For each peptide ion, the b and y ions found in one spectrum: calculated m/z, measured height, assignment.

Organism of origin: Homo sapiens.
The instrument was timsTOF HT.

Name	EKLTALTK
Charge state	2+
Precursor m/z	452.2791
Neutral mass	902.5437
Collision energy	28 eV
[646.413, 999] y6
[543.314, 370] b5
[533.329, 335] y5
[432.282, 254] y4
[361.245, 274] y3
[248.160, 548] y2

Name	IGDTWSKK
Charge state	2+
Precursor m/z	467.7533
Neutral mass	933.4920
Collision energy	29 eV
[821.415, 999] y7
[764.394, 88] y6
[649.367, 115] y5
[548.319, 128] y4
[362.240, 203] y3

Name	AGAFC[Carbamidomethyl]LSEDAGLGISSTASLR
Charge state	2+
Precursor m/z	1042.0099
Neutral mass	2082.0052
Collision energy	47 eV
[1576.818, 244] y16
[1536.700, 113] b16
[1463.734, 130] y15
[1449.668, 203] b15
[1376.702, 206] y14
[1362.636, 288] b14
[1249.552, 254] b13
[1247.659, 519] y13
[1192.530, 288] b12
[1132.632, 220] y12
[1079.446, 388] b11
[1061.595, 532] y11
[1022.425, 168] b10
[1004.573, 415] y10
[951.388, 292] b9
[891.489, 999] y9
[836.361, 127] b8
[834.468, 481] y8
[721.384, 429] y7
[707.318, 278] b7
[634.352, 278] y6
[620.286, 793] b6
[547.320, 319] y5
[507.202, 144] b5
[446.272, 645] y4
[375.235, 141] y3
[347.171, 316] b4
[288.203, 223] y2

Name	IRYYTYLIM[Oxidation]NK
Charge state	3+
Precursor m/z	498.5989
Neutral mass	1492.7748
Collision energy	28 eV
[1086.598, 299] b8
[973.514, 307] b7
[898.470, 359] y7
[860.430, 598] b6
[797.423, 478] y6
[697.367, 768] b5
[634.359, 461] y5
[596.319, 435] b4
[531.270, 359] y8^2
[521.275, 529] y4
[433.256, 299] b3
[408.191, 999] y3
[270.192, 589] b2

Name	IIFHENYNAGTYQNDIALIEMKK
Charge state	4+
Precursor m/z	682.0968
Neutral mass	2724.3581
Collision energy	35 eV
[1174.650, 301] y10
[1060.607, 562] y9
[1031.495, 340] b8
[947.442, 427] b16^2
[945.580, 524] y8
[917.452, 378] b7
[833.386, 301] b14^2
[832.496, 359] y7
[812.424, 718] y14^2
[783.913, 708] y13^2
[761.459, 301] y6
[754.388, 437] b6
[733.390, 854] y12^2
[648.375, 524] y5
[640.345, 446] b5
[535.291, 999] y4
[516.251, 378] b8^2
[511.303, 427] b4
[275.208, 669] y2

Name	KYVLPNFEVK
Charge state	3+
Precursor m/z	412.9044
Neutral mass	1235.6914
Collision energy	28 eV
[846.472, 381] y7
[733.388, 736] y6
[715.414, 554] b6
[636.335, 581] y5
[601.371, 563] b5
[522.292, 999] y4
[504.318, 418] b4
[391.234, 763] b3
[292.166, 554] b2

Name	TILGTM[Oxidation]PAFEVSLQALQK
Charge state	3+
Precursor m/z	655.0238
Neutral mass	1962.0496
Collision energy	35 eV
[1376.713, 151] b13
[1330.737, 256] y12
[1233.684, 261] y11
[1162.647, 395] y10
[1077.529, 436] b10
[1015.578, 360] y9
[948.486, 308] b9
[886.536, 325] y8
[874.966, 447] y16^2
[818.424, 244] y15^2
[801.417, 395] b8
[787.467, 999] y7
[700.435, 378] y6
[633.328, 465] b6
[587.351, 296] y5
[486.292, 279] b5
[459.293, 232] y4
[394.237, 563] y7^2
[388.255, 337] y3
[215.139, 174] b2